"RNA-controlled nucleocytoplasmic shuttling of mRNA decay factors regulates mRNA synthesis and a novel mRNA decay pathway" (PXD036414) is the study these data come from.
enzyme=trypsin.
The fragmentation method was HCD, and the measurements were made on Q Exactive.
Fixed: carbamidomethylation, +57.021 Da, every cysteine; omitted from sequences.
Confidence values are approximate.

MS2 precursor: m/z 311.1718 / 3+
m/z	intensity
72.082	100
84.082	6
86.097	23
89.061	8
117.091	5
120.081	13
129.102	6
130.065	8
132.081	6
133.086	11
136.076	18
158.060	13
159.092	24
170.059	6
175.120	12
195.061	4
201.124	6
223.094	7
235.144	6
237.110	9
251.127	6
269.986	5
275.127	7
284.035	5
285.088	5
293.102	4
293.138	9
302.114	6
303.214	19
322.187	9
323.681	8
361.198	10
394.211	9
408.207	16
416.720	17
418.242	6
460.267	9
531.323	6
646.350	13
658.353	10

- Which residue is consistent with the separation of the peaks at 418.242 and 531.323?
  Observed 113.081, residue mass 113.084, matched to leucine or isoleucine (L/I).

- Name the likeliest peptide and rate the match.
  * VWDLDKR - 99%

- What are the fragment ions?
  72.08 (imm V); 84.08 (imm K-NH3); 86.10 (imm L/I); 159.09 (imm W); 175.12 (y1); 302.11 (WD internal); 303.21 (y2); 323.68 (y5²⁺); 408.21 (y6-NH3²⁺); 416.72 (y6²⁺); 418.24 (y3); 531.32 (y4); 646.35 (y5)

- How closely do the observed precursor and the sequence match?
  The mass error is +1.3 ppm, as the calculated m/z is 311.1714.

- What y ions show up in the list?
  y1, y2, y3, y4, y5 and y6.